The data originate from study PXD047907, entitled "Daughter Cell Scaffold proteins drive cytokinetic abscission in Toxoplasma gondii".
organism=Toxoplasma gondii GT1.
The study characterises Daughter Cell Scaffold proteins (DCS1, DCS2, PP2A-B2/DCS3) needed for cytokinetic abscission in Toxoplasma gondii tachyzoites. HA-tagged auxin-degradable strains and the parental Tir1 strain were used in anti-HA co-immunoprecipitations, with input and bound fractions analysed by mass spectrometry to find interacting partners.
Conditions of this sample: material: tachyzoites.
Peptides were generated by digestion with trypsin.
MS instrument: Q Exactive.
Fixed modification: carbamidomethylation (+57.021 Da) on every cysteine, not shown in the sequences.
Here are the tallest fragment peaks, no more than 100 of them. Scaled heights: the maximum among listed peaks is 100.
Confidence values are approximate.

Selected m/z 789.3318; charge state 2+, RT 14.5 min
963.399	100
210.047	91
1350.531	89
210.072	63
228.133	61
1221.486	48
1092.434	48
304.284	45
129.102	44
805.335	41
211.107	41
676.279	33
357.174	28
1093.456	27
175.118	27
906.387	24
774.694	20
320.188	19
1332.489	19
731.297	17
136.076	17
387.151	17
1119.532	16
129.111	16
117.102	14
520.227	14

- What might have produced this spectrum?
  #1 VQEEEGTEGEEGER	0.99

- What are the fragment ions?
  963.40 = y9, 1350.53 = y12, 228.13 = b2, 1221.49 = y11, 1092.43 = y10, 805.34 = y7, 211.11 = b2-NH3, 676.28 = y6, 357.17 = b3, 175.12 = y1, 906.39 = y8, 731.30 = y13-NH3++, 387.15 = int QEE, 129.11 = imm(R)

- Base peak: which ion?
  m/z 963.399 = y9; the last 9 residues (GTEGEEGER), charge 1+.

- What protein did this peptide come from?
  REJ domain-containing protein (TGGT1_291620, S7W405), residues 968 to 981.